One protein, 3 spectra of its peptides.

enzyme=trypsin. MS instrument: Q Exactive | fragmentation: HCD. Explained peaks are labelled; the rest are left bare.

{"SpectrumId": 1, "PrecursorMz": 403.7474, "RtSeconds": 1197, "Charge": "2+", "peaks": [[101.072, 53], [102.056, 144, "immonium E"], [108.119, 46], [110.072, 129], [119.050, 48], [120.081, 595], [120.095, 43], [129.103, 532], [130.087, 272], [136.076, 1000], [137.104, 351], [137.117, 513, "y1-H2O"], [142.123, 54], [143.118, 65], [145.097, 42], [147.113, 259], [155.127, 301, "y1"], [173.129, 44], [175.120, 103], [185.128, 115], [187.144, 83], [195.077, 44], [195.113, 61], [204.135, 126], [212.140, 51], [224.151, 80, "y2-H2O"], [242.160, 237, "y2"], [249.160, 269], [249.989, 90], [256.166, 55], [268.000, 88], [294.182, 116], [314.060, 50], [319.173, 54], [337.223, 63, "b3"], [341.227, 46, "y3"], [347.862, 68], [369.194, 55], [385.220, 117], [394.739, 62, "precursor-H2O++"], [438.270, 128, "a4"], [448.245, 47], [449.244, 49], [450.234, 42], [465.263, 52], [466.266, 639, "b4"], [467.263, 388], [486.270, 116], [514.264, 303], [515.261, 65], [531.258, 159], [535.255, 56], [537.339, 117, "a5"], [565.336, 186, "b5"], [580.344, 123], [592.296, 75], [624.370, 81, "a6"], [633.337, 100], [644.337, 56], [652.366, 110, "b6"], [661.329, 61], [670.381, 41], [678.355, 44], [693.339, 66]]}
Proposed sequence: R(+10)GLEVSK(+8), 98%

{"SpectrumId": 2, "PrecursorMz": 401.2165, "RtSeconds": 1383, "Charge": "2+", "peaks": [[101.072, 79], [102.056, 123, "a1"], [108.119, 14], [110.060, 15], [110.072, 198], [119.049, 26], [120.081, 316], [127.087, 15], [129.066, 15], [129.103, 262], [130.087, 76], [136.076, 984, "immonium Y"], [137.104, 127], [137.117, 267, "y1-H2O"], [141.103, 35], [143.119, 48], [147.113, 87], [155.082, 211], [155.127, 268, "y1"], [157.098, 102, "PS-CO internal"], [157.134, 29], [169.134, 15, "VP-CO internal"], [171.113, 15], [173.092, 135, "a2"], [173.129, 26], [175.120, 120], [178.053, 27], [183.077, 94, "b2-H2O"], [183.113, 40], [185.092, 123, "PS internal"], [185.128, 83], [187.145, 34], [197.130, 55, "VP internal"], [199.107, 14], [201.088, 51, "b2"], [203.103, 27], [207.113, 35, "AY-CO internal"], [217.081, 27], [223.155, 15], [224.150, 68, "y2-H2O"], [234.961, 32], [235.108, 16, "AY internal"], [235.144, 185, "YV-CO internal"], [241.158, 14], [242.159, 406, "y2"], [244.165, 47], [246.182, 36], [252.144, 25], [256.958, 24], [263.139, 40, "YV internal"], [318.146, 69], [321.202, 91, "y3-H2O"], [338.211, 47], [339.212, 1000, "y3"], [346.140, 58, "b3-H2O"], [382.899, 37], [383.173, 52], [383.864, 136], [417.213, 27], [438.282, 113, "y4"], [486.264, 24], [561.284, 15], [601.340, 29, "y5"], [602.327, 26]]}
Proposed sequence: EAYVPSK(+8), 99%

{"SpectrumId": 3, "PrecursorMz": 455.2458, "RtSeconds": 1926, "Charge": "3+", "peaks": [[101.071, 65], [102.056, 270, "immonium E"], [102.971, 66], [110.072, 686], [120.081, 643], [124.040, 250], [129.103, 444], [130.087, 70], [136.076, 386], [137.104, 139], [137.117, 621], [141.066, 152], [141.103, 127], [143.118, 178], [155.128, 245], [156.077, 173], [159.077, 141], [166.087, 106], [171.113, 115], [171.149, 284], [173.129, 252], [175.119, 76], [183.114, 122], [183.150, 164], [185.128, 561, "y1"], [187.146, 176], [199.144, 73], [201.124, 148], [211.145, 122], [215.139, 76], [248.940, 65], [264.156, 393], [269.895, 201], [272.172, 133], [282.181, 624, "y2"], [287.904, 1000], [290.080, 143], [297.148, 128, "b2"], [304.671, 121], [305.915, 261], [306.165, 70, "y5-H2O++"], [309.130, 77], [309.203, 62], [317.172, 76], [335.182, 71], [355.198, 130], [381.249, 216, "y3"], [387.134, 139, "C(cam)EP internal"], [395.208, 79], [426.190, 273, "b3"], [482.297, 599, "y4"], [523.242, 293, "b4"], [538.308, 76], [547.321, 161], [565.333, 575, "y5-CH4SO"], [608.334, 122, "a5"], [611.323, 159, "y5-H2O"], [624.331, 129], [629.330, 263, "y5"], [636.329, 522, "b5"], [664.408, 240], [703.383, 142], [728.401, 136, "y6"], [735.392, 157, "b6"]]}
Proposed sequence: K(+8)C(cam)EPIVM(ox)TVPR(+10), 99%

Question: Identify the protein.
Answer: Coronin-1B (CORO1B, Q9BR76, Homo sapiens).

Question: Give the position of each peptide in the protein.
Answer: RGLEVSK (325-331), KCEPIVMTVPR (344-354), EAYVPSK (394-400).

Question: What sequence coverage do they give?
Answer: Together they cover 25 out of 489 residues (5%).